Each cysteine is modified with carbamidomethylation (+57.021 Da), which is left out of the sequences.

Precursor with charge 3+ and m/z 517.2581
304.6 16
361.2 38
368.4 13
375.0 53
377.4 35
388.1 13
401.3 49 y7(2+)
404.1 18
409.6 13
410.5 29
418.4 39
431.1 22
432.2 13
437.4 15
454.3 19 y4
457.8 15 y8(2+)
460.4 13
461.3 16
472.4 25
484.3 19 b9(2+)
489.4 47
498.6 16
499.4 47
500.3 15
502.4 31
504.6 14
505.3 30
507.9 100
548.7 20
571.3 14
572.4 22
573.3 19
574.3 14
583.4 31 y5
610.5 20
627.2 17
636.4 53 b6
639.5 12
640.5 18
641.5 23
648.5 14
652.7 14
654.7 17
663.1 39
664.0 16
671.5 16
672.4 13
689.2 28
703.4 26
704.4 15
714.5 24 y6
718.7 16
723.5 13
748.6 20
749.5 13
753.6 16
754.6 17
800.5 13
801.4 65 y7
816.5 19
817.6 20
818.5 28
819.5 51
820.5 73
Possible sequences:
1. GAHPCIISMEGLEK(+8) (prob. 55%)

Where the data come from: Source organism: Staphylococcus aureus subsp. aureus str. Newman. For digestion, trypsin was used. MS2 fragmentation method: CID. Fragment tolerance: 0.5 m/z.